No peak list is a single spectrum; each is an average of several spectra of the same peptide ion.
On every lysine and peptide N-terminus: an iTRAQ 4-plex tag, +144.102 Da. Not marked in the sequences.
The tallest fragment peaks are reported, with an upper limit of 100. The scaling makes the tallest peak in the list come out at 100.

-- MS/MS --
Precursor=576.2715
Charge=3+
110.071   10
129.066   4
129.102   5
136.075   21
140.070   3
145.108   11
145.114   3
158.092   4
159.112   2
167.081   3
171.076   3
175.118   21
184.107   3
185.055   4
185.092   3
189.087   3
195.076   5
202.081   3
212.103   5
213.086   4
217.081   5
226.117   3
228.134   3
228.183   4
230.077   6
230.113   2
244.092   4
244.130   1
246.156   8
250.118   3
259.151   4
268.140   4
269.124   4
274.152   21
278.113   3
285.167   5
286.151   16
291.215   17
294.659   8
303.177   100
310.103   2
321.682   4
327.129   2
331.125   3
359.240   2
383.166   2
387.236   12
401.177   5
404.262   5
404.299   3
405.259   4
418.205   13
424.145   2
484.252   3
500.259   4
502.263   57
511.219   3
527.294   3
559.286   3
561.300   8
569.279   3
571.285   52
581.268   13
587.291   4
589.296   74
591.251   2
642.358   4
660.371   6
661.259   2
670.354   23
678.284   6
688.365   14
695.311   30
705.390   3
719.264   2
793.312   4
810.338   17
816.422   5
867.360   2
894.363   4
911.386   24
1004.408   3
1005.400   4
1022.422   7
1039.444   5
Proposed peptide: ELDSVQTDNYDQR (0.99)
Elemental formula: C68[13C]3H111N20[15N]O29 | Monoisotopic mass: 1725.7928 Da | Share of listed intensity explained: 80% | Bonds covered: 12 of 12 | Stretches of unproven order: none
Ions assigned: 175.118 [y(1)]; 303.177 [y(2)]; 418.205 [y(3)]; 581.268 [y(4)]; 695.311 [y(5)]; 810.338 [y(6)]; 911.386 [y(7)]; 1039.444 [y(8)]; 274.152 [b(1)]; 387.236 [b(2)]; 502.263 [b(3)]; 589.296 [b(4)]; 688.365 [b(5)]; 816.422 [b(6)]; 158.092 [y(1)-NH3]; 285.167 [y(2)-H2O]; 286.151 [y(2)-NH3]; 401.177 [y(3)-NH3]; 678.284 [y(5)-NH3]; 793.312 [y(6)-NH3]; 894.363 [y(7)-NH3]; 1022.422 [y(8)-NH3]; 511.219 [y(8)-H2O++]; 484.252 [b(3)-H2O]; 571.285 [b(4)-H2O]; 670.354 [b(5)-H2O]; 246.156 [a(1)]; 359.240 [a(2)]; 561.300 [a(4)]; 660.371 [a(5)]; 189.087 [internal TD-CO]; 202.081 [internal DN-CO]; 212.103 [internal QT-H2O]; 217.081 [internal TD]; 228.134 [internal VQ]; 230.077 [internal DN]; 230.113 [internal QT]; 244.092 [internal DQ]; 250.118 [internal NY-CO]; 278.113 [internal NY]; 331.125 [internal TDN]; 136.075 [imm Y]; 145.108 [tag ion]

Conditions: Organism(s): Plasmodium falciparum. The technique used to fragment the peptides was HCD.